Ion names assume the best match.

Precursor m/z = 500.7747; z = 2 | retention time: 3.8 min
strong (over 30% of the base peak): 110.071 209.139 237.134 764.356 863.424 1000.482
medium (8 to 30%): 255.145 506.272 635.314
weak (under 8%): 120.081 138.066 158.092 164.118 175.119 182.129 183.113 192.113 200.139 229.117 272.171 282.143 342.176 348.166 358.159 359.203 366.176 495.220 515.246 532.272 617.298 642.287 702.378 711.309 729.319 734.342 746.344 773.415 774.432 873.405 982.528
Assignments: y(4) (532.272) | y(6) +GL (702.378) | y(7) +A (773.415) | y(4)-NH3 (515.246) | b(3)-NH3 (282.143) | a(2) (200.139)
Ranked matches:
1. QVAGLQQEK, 80%
Neutral mass: 999.535 Da

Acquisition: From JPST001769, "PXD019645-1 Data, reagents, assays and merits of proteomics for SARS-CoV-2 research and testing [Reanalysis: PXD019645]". The data also served to build spectral libraries for DIA and PRM assays of SARS-CoV-2 proteins. The protein sample was treated with trypsin for digestion. Data were collected on Orbitrap Fusion Lumos.